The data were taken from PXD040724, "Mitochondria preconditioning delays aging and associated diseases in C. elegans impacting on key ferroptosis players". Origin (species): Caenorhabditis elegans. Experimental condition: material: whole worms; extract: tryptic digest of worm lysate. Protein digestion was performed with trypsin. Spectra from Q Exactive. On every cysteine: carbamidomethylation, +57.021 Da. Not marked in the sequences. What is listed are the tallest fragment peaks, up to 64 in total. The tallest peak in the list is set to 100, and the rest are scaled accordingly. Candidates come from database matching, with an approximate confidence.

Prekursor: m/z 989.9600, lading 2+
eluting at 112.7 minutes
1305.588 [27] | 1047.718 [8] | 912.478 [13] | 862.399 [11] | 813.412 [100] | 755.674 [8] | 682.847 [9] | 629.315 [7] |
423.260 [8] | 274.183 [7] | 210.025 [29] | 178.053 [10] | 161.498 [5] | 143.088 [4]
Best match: LSEMNVDDYVPSPEEVR
Confidence: fairly high
Could also be: -
PTMs: none | Molecular formula: C84H131N21O32S | Calculated mass: 1977.8990 Da | Precursor mass error: +3.3 ppm | Backbone bonds with an ion: 5 of 16 | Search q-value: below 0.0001 | Taxon: Caenorhabditis elegans | Order not shown by the fragments: L1-V6, D7-Y9, P11-S12, P13-E15, V16-R17
Marked peaks: 274.18 = y2 | 629.32 = y5 | 813.41 = y7 | 912.48 = y8 | 1305.59 = y11